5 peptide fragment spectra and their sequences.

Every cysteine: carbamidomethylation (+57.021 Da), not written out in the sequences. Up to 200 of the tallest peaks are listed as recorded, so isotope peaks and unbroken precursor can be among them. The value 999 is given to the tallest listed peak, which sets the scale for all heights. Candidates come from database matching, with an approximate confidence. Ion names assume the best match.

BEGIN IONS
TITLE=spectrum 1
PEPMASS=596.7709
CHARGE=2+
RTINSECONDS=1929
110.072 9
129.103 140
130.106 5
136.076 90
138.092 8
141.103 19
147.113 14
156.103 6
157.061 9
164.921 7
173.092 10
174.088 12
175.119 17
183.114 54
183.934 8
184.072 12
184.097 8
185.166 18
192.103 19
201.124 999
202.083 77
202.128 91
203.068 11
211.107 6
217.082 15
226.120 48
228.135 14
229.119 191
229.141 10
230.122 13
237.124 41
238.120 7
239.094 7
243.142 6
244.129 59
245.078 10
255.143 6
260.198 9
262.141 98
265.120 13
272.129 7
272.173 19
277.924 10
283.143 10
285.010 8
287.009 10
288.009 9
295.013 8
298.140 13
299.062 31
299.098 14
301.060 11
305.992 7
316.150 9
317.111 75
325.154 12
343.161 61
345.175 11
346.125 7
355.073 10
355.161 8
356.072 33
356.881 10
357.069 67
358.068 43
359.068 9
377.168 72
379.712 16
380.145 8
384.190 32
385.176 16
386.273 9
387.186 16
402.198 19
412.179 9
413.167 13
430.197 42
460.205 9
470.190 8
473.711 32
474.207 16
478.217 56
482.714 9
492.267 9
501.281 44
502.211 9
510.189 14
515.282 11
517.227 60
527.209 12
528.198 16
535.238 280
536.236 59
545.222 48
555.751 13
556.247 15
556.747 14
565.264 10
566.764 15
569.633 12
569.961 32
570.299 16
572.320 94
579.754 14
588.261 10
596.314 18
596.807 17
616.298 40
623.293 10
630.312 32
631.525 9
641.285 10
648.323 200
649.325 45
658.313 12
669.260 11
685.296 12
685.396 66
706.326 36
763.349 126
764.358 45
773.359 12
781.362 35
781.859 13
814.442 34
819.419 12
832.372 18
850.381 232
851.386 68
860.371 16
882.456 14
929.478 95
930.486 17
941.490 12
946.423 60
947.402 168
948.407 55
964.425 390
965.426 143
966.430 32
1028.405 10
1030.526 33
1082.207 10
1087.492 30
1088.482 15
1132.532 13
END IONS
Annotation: 174.09 (int NS-CO), 184.07 (int NS-H2O), 201.12 (a2), 202.08 (int NS), 202.13 (a2 13C), 203.07 (int SD), 211.11 (b2-H2O), 217.08 (int TD), 228.14 (int LN), 229.12 (b2), 230.12 (b2 13C), 244.13 (y2-H2O), 262.14 (y2), 299.10 (int NSD-H2O), 316.15 (y6-NH3++), 317.11 (int NSD), 325.15 (b3-H2O), 343.16 (b3), 377.17 (y3), 387.19 (int DIGT), 402.20 (a4), 413.17 (b4-NH3), 430.20 (b4), 460.21 (y4-H2O), 473.71 (y9-H2O++), 478.22 (y4), 482.71 (y9++), 517.23 (y5-H2O), 527.21 (b5-H2O), 528.20 (b5-NH3), 535.24 (y5), 545.22 (b5), 588.26 (parent-NH3++), 630.31 (y6-H2O), 641.29 (b6-NH3), 648.32 (y6), 649.33 (y6 13C), 658.31 (b6), 763.35 (y7), 764.36 (y7 13C), 832.37 (y8-H2O), 850.38 (y8), 851.39 (y8 13C), 946.42 (y9-H2O), 947.40 (y9-NH3), 948.41 (y9-NH3 13C), 964.43 (y9), 965.43 (y9 13C), 966.43 (y9 13C2)
Best hit: DLNSDIGTDKD (0.99)
Mods: none
Likely also present: YTDELATQPR, 2+, precursor 597.29. Ions: 175.12 (y1), 265.12 (b2), 272.17 (y2), 380.15 (b3), 501.28 (y4), 572.32 (y5), 814.44 (y7), 929.48 (y8), 1030.53 (y9)

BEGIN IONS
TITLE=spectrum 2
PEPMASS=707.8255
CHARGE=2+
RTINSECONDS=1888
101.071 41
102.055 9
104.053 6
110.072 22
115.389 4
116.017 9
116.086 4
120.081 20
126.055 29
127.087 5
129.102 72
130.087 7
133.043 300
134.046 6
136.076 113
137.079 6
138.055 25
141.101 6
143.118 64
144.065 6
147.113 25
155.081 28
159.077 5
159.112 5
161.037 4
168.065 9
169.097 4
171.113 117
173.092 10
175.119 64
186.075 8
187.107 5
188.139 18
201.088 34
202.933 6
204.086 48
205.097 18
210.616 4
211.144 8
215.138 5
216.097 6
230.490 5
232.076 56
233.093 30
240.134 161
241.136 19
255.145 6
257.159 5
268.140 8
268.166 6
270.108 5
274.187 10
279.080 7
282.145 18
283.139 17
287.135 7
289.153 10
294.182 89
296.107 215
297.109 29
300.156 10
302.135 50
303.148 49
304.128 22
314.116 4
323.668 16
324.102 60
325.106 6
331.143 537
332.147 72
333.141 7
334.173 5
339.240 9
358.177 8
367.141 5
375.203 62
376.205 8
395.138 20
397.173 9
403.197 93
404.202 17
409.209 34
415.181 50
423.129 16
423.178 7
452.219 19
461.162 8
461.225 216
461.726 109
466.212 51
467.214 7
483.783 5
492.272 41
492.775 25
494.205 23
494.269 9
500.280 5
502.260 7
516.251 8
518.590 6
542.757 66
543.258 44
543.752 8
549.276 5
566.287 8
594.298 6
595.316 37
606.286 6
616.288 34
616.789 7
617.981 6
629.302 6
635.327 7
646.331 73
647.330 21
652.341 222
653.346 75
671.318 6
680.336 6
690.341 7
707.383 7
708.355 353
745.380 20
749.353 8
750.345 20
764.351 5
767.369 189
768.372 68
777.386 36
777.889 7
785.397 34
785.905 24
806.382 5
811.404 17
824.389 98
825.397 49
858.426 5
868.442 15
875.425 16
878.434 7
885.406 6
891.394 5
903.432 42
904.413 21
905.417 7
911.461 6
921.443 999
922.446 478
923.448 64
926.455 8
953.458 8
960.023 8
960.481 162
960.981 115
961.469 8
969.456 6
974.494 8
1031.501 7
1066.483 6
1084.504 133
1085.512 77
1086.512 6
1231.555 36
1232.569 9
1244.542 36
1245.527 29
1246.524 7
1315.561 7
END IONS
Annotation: 127.09 (int PG-CO), 133.04 (Imm-C(cam)), 134.05 (Imm-C(cam) 13C), 136.08 (Imm-Y), 137.08 (Imm-Y 13C), 143.12 (a2), 155.08 (int PG), 159.08 (int GT), 171.11 (b2), 175.12 (y1), 216.10 (int GTG), 232.08 (int AC), 257.16 (y2-NH3), 270.11 (int PGN(+0.98)), 274.19 (y2), 296.11 (int CY-CO), 297.11 (int CY-CO 13C), 303.15 (a3), 324.10 (int CY), 325.11 (int CY 13C), 331.14 (b3), 332.15 (b3 13C), 395.14 (int ACY), 452.22 (y9-H2O++), 461.23 (y9++), 461.73 (y9++ 13C), 466.21 (a4), 467.21 (a4 13C), 494.21 (b4), 494.27 (y4), 542.76 (y10++), 543.26 (y10++ 13C), 595.32 (y5), 652.34 (y6), 653.35 (y6 13C), 749.35 (y7-H2O), 750.35 (y7-NH3), 767.37 (y7), 768.37 (y7 13C), 806.38 (y8-H2O), 824.39 (y8), 825.40 (y8 13C), 903.43 (y9-H2O), 904.41 (y9-NH3), 905.42 (y9-NH3 13C), 921.44 (y9), 922.45 (y9 13C), 923.45 (y9 13C2), 1084.50 (y10), 1085.51 (y10 13C), 1086.51 (y10 13C2), 1244.54 (y11)
Best hit: VACYPGN(+0.98)GTGYVR (0.99)
Mods: deamidation on N7

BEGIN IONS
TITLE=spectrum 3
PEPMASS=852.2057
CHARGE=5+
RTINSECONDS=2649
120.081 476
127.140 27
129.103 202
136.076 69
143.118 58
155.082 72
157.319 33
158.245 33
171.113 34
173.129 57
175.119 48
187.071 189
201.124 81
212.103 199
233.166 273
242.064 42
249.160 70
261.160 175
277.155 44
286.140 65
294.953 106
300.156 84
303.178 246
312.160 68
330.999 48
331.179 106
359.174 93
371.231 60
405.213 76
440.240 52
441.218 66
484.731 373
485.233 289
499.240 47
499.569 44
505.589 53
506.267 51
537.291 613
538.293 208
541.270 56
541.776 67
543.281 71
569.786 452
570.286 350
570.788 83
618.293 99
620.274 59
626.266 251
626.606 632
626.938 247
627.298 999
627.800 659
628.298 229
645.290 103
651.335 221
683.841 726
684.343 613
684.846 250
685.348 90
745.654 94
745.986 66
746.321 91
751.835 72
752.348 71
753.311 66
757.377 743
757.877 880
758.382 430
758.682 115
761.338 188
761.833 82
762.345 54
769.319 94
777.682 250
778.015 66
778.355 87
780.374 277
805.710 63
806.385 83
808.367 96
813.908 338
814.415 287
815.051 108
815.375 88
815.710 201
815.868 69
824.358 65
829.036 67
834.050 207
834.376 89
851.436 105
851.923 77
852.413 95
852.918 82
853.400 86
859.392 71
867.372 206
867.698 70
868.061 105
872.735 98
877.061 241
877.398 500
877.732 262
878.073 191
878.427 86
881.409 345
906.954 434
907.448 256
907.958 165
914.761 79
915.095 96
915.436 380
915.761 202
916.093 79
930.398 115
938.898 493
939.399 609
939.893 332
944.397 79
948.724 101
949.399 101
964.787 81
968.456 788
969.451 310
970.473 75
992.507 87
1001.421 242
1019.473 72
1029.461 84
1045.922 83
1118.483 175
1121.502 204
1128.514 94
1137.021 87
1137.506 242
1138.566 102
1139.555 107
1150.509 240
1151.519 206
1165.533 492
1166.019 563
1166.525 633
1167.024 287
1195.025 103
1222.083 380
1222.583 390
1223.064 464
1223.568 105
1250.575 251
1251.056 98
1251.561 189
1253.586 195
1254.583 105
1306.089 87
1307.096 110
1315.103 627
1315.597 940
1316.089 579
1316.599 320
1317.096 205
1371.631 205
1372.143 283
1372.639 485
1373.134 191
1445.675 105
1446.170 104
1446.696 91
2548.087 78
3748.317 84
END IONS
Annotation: 120.08 (Imm-F), 143.12 (a1), 171.11 (b1), 173.13 (int LS-CO), 175.12 (y1), 187.07 (int EG), 201.12 (int LS), 212.10 (int NP), 261.16 (b6+++), 286.14 (int LDG), 300.16 (int EGL), 303.18 (y3), 440.24 (y4), 441.22 (y8++), 484.73 (y9++), 485.23 (y9++ 13C), 537.29 (y5), 538.29 (y5 13C), 541.27 (y10++), 541.78 (y10++ 13C), 569.79 (y11++), 570.29 (y11++ 13C), 570.79 (y11++ 13C2), 618.29 (y12-H2O++), 627.30 (y12++), 627.80 (y12++ 13C), 628.30 (y12++ 13C2), 651.34 (y6), 683.84 (y13++), 684.34 (y13++ 13C), 684.85 (y13++ 13C2), 685.35 (y13++ 13C3), 757.38 (y14++), 757.88 (y14++ 13C), 758.38 (y14++ 13C2), 780.37 (y7), 813.91 (y15++), 814.42 (y15++ 13C), 815.71 (b22+++), 878.43 (y16++), 881.41 (y8), 906.95 (y17++), 907.45 (y17++ 13C), 915.44 (b25+++), 968.46 (y9), 969.45 (y9 13C), 1138.57 (y11), 1223.06 (b22++), 1223.57 (b22++ 13C), 1251.56 (b23++), 1253.59 (y12), 1254.58 (y12 13C), 1307.10 (b24-H2O++)
Best hit: (+42.01)-KARNIRLSEAACEDEDSASEGLGELFLDGLSTENPHGAR (0.90)
Mods: acetylation on the N-terminus

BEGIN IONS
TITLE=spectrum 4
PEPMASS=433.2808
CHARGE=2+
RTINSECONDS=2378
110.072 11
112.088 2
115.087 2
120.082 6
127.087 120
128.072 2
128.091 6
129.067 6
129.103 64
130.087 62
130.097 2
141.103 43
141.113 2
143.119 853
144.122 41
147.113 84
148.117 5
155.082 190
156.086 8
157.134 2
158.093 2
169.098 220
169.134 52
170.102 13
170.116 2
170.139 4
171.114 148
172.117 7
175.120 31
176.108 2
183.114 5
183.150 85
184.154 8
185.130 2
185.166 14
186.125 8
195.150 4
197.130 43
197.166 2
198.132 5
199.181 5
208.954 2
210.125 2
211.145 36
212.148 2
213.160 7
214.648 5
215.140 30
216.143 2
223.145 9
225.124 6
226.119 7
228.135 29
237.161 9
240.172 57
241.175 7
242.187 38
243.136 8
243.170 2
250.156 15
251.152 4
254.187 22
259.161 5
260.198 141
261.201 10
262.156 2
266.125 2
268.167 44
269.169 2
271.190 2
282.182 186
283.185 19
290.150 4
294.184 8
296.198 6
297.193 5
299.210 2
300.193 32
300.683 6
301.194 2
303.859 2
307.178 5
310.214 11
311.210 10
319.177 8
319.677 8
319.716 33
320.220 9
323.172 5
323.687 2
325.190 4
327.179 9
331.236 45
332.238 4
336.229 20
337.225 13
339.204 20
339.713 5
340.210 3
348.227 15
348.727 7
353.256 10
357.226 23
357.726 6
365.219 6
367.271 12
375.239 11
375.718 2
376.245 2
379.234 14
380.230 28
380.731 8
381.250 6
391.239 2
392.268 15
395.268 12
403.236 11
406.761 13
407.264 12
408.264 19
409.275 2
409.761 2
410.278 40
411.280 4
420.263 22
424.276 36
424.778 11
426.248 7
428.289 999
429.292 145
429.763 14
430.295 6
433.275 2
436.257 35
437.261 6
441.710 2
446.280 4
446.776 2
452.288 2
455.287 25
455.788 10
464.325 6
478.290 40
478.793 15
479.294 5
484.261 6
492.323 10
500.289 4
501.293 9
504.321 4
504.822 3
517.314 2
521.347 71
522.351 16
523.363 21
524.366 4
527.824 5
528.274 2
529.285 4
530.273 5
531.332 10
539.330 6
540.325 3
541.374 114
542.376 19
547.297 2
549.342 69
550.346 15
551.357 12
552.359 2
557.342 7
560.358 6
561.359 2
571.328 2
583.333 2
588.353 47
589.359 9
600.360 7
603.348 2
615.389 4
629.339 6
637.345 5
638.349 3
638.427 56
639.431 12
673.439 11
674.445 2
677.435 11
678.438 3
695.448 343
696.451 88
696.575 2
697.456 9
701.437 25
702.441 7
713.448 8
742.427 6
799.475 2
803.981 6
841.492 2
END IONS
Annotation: 127.09 (int GP-CO), 128.09 (int GP-CO 13C), 129.10 (y1-H2O), 130.09 (y1-NH3), 141.10 (int PA-CO), 143.12 (a2), 144.12 (a2 13C), 147.11 (y1), 148.12 (y1 13C), 155.08 (int GP), 156.09 (int GP 13C), 157.13 (int AI-CO), 169.10 (int PA), 170.10 (int PA 13C), 171.11 (b2), 172.12 (b2 13C), 183.15 (int PI-CO), 184.15 (int PI-CO 13C), 185.13 (int AI), 210.13 (b3-H2O), 211.15 (int PI), 212.15 (int PI 13C), 214.65 (y4++), 228.14 (b3), 242.19 (y2-H2O), 243.17 (y2-NH3), 260.20 (y2), 261.20 (y2 13C), 268.17 (int IGP), 269.17 (int IGP 13C), 271.19 (y5++), 282.18 (int IPA), 283.19 (int IPA 13C), 297.19 (a4), 307.18 (b4-H2O), 319.72 (y6++), 320.22 (y6++ 13C), 325.19 (b4), 331.24 (y3), 332.24 (y3 13C), 339.71 (y7-NH3++), 348.23 (y7++), 348.73 (y7++ 13C), 365.22 (int GPIP), 379.23 (int PIPA), 381.25 (int IGPI), 395.27 (int IPAI), 410.28 (y4-H2O), 411.28 (y4-H2O 13C), 420.26 (b5-H2O), 424.28 (parent-H2O++), 424.78 (parent-H2O++ 13C), 428.29 (y4), 429.29 (y4 13C), 430.30 (y4 13C2), 492.32 (int PIPAI), 517.31 (b6-H2O), 541.37 (y5), 542.38 (y5 13C), 588.35 (b7-H2O), 589.36 (b7-H2O 13C), 638.43 (y6), 639.43 (y6 13C), 695.45 (y7), 696.45 (y7 13C), 697.46 (y7 13C2), 701.44 (b8-H2O), 702.44 (b8-H2O 13C)
Best hit: GIGPIPAIK (0.99)
Mods: none

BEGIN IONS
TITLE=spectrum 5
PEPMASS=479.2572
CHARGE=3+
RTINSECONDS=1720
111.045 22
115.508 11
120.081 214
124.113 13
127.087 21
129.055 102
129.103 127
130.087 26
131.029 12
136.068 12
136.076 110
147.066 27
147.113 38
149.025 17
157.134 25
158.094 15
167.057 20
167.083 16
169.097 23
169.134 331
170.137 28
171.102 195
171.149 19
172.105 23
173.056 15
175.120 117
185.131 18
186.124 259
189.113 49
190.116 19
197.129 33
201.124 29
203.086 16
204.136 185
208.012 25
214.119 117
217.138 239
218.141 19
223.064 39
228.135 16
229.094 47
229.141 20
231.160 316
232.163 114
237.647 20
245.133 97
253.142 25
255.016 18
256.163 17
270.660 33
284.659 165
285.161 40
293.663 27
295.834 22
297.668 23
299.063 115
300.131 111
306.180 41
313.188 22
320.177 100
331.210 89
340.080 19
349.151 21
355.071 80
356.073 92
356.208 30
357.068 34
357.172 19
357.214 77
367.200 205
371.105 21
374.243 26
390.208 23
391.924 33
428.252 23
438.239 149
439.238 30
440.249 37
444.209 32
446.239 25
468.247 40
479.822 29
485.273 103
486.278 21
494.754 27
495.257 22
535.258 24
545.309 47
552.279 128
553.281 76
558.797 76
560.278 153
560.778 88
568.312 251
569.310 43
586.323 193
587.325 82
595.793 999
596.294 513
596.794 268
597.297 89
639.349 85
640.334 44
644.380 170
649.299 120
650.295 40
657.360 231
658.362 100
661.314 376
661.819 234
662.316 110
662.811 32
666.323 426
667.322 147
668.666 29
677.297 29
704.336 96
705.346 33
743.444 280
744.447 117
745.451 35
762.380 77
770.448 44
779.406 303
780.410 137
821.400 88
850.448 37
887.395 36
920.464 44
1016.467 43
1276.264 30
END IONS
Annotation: 129.10 (y1-H2O), 130.09 (y1-NH3), 136.08 (Imm-Y), 147.11 (y1), 186.12 (y2-H2O), 204.14 (y2), 284.66 (b5-H2O++), 285.16 (b5-H2O++ 13C), 293.66 (b5++), 300.13 (int NNA), 320.18 (b6-H2O++), 349.15 (int NAY), 357.21 (b3), 367.20 (y3), 390.21 (y7++), 438.24 (y4), 439.24 (y4 13C), 468.25 (b4-NH3), 485.27 (b4), 486.28 (b4 13C), 535.26 (y5-NH3), 552.28 (y5), 553.28 (y5 13C), 568.31 (b5-H2O), 586.32 (b5), 587.33 (b5 13C), 639.35 (b6-H2O), 640.33 (b6-NH3), 649.30 (y6-NH3), 657.36 (b6), 658.36 (b6 13C), 666.32 (y6), 667.32 (y6 13C), 762.38 (y7-NH3), 770.45 (b7), 779.41 (y7), 780.41 (y7 13C), 850.45 (y8)
Best hit: KDIQTALNNAYGK (0.99)
Mods: none

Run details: Sample from Homo sapiens. Method used for fragmentation: HCD.